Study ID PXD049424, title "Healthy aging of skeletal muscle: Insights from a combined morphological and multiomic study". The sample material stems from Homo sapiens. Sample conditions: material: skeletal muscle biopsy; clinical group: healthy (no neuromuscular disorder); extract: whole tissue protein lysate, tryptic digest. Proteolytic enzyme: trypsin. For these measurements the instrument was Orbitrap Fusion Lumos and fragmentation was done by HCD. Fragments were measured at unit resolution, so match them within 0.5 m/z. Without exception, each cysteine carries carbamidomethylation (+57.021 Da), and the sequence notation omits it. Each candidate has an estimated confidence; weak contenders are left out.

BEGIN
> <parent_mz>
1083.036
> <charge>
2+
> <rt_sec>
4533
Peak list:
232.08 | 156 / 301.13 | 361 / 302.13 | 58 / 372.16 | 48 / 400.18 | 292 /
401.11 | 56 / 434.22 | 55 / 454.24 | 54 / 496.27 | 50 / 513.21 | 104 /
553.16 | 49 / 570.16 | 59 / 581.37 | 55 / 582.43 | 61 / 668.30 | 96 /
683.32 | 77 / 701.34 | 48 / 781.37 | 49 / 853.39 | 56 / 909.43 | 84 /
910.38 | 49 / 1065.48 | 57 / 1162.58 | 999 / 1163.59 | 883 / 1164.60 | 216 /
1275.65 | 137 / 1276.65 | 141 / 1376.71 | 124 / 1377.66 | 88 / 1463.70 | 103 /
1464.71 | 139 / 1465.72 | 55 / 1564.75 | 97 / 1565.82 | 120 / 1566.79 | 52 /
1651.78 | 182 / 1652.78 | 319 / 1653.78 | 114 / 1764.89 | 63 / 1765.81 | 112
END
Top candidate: DGQVISTSTLPGVQ(deam)ISFSDGR (uncertain); else DGQVISTSTLPGVQISFSDGR via the M+1 peak (outside chance)
The extra dalton could be deamidation or an isotope peak.
Neutral mass: 2164.057 Da
Annotated peaks (best match): y2 at 232.08, y4 at 434.22, y5 at 581.37, y6 at 668.30, y7 at 781.37, y8 at 910.38, y11 at 1163.59, y12 at 1276.65, y13 at 1377.66, y14 at 1464.71, y15 at 1565.82, y16 at 1652.78, y17 at 1765.81, b3 at 301.13, b4 at 400.18, b5 at 513.21, b7 at 701.34, b5-17 at 496.27, b7-18 at 683.32, a4 at 372.16, b4 iso1 at 401.11, y11 iso1 at 1164.60, y14 iso1 at 1465.72, y16 iso1 at 1653.78